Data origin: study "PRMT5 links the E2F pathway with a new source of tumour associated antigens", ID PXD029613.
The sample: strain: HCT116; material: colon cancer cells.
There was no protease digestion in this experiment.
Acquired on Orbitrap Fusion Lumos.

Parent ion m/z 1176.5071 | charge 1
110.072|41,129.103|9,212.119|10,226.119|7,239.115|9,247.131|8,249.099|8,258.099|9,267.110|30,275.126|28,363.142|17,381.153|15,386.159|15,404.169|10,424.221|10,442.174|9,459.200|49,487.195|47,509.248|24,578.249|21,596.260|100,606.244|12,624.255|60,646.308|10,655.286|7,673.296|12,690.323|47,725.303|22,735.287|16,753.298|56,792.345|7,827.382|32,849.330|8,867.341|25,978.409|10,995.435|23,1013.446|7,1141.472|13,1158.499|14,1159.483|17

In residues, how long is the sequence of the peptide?
Its length is 9 residues.

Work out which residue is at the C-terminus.
Tyrosine, Y.

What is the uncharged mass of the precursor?
First m/z − 1.00728, then × 1: 1175.500 Da.

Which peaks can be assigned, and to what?
- y3 +NKY, 424.221
- y5 +HE, 690.323
- y6 +H, 827.382
- b4, 487.195
- b5 +H, 624.255
- b6 +E, 753.298
- b7 +N, 867.341
- b8 +K, 995.435
- y5-NH3, 673.296
- b5-H2O, 606.244
- b6-H2O, 735.287
- b7-H2O, 849.330
- b8-NH3, 978.409
- a4, 459.200
- a5, 596.260
- a6, 725.303
- p-H2O, 1158.499
- p-NH3, 1159.483
- HE-CO internal, 239.115
- HH-CO internal, 247.131
- HE-H2O internal, 249.099
- HE internal, 267.110
- HH internal, 275.126
- HEN-H2O internal, 363.142
- HEN internal, 381.153
- HHE-H2O internal, 386.159
- HHE internal, 404.169
- HENK internal, 509.248
- immonium H, 110.072

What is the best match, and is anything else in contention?
FSDHHENKY
Probability correct: 0.99

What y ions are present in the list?
y3, y5 and y6.